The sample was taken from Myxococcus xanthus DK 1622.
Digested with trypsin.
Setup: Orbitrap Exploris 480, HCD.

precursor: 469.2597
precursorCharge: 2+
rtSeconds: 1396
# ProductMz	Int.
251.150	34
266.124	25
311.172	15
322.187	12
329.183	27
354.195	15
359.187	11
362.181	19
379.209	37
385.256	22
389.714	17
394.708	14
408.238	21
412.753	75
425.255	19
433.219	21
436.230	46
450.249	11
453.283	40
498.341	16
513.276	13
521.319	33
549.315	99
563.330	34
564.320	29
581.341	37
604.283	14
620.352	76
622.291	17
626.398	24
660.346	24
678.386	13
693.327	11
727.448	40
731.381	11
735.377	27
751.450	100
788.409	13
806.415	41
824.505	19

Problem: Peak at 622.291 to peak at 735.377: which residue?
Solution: Gap: 113.086 | Match: leucine or isoleucine (L/I) | Residue mass: 113.084

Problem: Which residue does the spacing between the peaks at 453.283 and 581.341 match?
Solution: The interval measures 128.058 and matches glutamine (Q), residue mass 128.059.

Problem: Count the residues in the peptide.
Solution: It contains 9 residues.

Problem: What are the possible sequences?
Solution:
  GEGIQHLAL - 0.99

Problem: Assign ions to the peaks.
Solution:
| m/z | ion |
|---|---|
| 322.187 | int HLA |
| 359.187 | b7-H2O(2+) |
| 379.209 | int IQH |
| 394.708 | b8-H2O(2+) |
| 436.230 | int GIQH |
| 450.249 | int QHLA |
| 453.283 | y4 |
| 564.320 | y5-NH3 |
| 581.341 | y5 |
| 604.283 | b6-H2O |
| 622.291 | b6 |
| 735.377 | b7 |
| 751.450 | y7 |
| 788.409 | b8-H2O |
| 806.415 | b8 |

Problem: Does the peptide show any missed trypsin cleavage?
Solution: It has none.